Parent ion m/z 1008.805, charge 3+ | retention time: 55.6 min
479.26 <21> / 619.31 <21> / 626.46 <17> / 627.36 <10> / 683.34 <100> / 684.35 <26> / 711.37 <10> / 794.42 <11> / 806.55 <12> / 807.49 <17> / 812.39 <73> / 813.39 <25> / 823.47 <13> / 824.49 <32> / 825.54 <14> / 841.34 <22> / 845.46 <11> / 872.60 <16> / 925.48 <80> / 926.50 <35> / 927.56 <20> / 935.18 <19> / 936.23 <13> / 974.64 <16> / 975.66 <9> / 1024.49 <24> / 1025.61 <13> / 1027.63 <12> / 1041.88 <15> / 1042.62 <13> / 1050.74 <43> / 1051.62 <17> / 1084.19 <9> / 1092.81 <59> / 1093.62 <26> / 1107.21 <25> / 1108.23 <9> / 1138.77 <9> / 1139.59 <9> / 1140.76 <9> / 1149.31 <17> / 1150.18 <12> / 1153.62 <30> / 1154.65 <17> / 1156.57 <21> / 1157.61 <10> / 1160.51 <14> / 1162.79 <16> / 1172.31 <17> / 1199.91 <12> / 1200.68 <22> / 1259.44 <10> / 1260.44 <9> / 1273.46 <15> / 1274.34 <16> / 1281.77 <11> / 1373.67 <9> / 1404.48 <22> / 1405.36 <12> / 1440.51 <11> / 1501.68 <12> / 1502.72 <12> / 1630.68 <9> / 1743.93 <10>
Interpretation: LDLNGNTLGEEGC[Carbamidomethyl]EQLQEVLEGFNM[Oxidation]AK [high, 99%]
Bonds covered: 16 of 26
Protein: Ran GTPase-activating protein 1 (RANGAP1, P46060)
Location: 326-352
Residues whose order the peaks leave open: L1-T7, G9-E10, G12-C13, N24-M25, A26-K27
Annotation:
479.26 <21> (y4) / 619.31 <21> (?) / 626.46 <17> (y5) / 627.36 <10> (?) / 683.34 <100> (y6) / 684.35 <26> (y6 iso1) / 711.37 <10> (b7-NH3) / 794.42 <11> (y7-H2O) / 806.55 <12> (?) / 807.49 <17> (?) / 812.39 <73> (y7) / 813.39 <25> (y7 iso1) / 823.47 <13> (b8-H2O) / 824.49 <32> (b8-NH3) / 825.54 <14> (b8-NH3 iso1) / 841.34 <22> (b8) / 845.46 <11> (?) / 872.60 <16> (b16 2+) / 925.48 <80> (y8) / 926.50 <35> (y8 iso1) / 927.56 <20> (?) / 935.18 <19> (y16 2+) / 936.23 <13> (?) / 974.64 <16> (?) / 975.66 <9> (?) / 1024.49 <24> (y9) / 1025.61 <13> (y9 iso1) / 1027.63 <12> (b10) / 1041.88 <15> (?) / 1042.62 <13> (?) / 1050.74 <43> (b19 2+) / 1051.62 <17> (?) / 1084.19 <9> (?) / 1092.81 <59> (y19 2+) / 1093.62 <26> (?) / 1107.21 <25> (b20 2+) / 1108.23 <9> (?) / 1138.77 <9> (?) / 1139.59 <9> (b11-NH3) / 1140.76 <9> (?) / 1149.31 <17> (y20 2+) / 1150.18 <12> (?) / 1153.62 <30> (y10) / 1154.65 <17> (y10 iso1) / 1156.57 <21> (b11) / 1157.61 <10> (b11 iso1) / 1160.51 <14> (?) / 1162.79 <16> (b21-H2O 2+) / 1172.31 <17> (?) / 1199.91 <12> (y21 2+ or b22 2+) / 1200.68 <22> (?) / 1259.44 <10> (?) / 1260.44 <9> (?) / 1273.46 <15> (?) / 1274.34 <16> (?) / 1281.77 <11> (y11) / 1373.67 <9> (b13) / 1404.48 <22> (b25 2+) / 1405.36 <12> (?) / 1440.51 <11> (?) / 1501.68 <12> (?) / 1502.72 <12> (b14) / 1630.68 <9> (b15) / 1743.93 <10> (b16)

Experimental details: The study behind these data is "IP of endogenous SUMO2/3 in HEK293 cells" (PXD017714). Species sampled: Homo sapiens. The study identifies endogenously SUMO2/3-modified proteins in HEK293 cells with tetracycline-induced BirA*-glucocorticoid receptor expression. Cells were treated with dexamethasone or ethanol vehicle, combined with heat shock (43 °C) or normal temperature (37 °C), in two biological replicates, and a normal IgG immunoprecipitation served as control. Conditions of this sample: strain: HEK293 Flp-In T-REx; material: cells; genotype: tetracycline-inducible BirA*-glucocorticoid receptor (wild type GR); treatment: vehicle (ethanol); time: 2 h; temperature: heat shock 43 °C; extract: SUMO2/3 immunoprecipitation. Proteolysis: trypsin. For these measurements the instrument was LTQ Orbitrap Elite and fragmentation was done by CID. Fragments were measured at unit resolution, so match them within 0.5 m/z.